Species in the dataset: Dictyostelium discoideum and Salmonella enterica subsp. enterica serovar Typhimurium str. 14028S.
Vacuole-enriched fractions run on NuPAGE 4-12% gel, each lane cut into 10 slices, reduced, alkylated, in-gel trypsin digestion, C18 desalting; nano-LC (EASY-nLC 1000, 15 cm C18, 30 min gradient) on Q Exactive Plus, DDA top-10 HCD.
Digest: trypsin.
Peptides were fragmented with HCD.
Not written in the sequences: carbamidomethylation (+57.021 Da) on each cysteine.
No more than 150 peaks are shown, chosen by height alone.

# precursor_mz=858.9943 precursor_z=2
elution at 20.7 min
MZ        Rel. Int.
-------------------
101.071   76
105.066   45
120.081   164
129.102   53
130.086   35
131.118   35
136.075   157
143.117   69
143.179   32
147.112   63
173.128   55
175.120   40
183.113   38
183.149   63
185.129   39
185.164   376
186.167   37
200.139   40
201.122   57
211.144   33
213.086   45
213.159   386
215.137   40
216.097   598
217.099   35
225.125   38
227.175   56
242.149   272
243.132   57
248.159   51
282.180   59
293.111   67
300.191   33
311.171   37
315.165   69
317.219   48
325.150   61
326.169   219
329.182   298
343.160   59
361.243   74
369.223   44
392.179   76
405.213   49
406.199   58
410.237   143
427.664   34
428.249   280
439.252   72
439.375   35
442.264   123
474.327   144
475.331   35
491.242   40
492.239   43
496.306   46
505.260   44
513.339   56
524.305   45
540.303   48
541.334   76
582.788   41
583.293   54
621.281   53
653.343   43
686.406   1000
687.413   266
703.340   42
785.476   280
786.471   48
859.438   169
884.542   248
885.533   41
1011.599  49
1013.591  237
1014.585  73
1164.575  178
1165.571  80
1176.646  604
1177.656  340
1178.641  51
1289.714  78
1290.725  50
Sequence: LVSQIYEVVPDILTK
Confidence in the match: near certain
Chemical formula: C80H133N17O24
Intensity explained: 75%
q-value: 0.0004
Protein: Citrate synthase, mitochondrial (cs, Q553V1)
Residues: 368-382
Peak labels:
  101.07 immonium Q
  129.10 y1-H2O
  130.09 y1-NH3
  136.08 immonium Y
  147.11 y1
  185.16 a2
  186.17 a2 isotope
  213.09 int PD
  213.16 b2
  215.14 int LT
  216.10 int SQ
  217.10 int SQ isotope
  227.18 int IL
  242.15 int QI
  248.16 y2
  282.18 b3-H2O
  293.11 int YE
  300.19 b3
  311.17 int SQI-H2O
  315.17 int VSQ
  326.17 int PDI
  329.18 int SQI
  361.24 y3
  392.18 int YEV
  405.21 int QIY
  410.24 b4-H2O
  428.25 b4
  439.25 int PDIL
  474.33 y4
  475.33 y4 isotope
  505.26 int IYEV
  513.34 a5
  524.31 b5-NH3
  540.30 int PDILT
  541.33 b5
  686.41 y6
  687.41 y6 isotope
  785.48 y7
  884.54 y8
  1013.59 y9
  1014.59 y9 isotope
  1176.65 y10
  1177.66 y10 isotope